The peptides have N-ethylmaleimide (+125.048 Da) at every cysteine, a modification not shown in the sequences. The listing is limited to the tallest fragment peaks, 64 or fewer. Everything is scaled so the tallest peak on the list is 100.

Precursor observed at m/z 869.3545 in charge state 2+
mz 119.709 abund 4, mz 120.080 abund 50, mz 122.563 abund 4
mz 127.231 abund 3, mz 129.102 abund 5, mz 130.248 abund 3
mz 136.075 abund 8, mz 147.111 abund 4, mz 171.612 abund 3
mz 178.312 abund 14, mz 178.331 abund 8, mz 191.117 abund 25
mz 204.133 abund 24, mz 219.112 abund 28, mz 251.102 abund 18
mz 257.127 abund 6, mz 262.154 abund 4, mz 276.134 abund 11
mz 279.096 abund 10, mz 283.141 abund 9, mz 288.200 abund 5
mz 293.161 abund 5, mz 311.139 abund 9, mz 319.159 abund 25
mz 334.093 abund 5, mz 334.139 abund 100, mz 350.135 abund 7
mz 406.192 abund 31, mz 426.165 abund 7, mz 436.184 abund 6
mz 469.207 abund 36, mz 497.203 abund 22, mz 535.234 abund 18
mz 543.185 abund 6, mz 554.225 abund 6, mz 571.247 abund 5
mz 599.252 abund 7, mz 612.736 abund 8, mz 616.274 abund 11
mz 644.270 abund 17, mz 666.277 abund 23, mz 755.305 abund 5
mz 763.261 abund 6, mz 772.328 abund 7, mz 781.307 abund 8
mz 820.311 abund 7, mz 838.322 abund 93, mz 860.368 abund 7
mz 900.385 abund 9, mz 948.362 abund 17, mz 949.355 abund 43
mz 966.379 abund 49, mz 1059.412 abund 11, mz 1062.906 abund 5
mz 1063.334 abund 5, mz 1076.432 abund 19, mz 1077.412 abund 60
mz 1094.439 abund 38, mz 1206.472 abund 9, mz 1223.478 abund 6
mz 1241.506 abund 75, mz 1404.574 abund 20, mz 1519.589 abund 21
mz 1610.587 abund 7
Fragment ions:
147.111,y1
204.133,y2
319.159,y3
406.192,y4
535.234,y5
666.277,y6
781.307,y7
838.322,y8
966.379,y9
1094.439,y10
1241.506,y11
1404.574,y12
1519.589,y13
219.112,b2
334.139,b3
497.203,b4
644.270,b5
772.328,b6
900.385,b7
129.102,y1-H2O
820.311,y8-H2O
948.362,y9-H2O
949.355,y9-NH3
1076.432,y10-H2O
1077.412,y10-NH3
755.305,b6-NH3
191.117,a2
469.207,a4
616.274,a5
251.102,internal DY-CO
276.134,internal FQ
279.096,internal DY
283.141,internal YF-CO
311.139,internal YF
350.135,internal ADY
426.165,internal DYF
554.225,internal DYFQ
120.080,F immonium
136.075,Y immonium
Match: FADYFQQGDMESN(deam)GK
Match confidence: 99%
Modifications: deamidation on N13
Formula: C75H104N18O28S
Theoretical neutral mass: 1736.6988 Da
Cleavages seen: 13 of 14
Observed mass: 1736.694 Da

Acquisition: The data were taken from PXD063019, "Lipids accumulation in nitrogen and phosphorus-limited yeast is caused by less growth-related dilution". Species listed for the study: Yarrowia lipolytica and Rhodotorula toruloides. enzyme=trypsin. Ion dissociation was performed by HCD.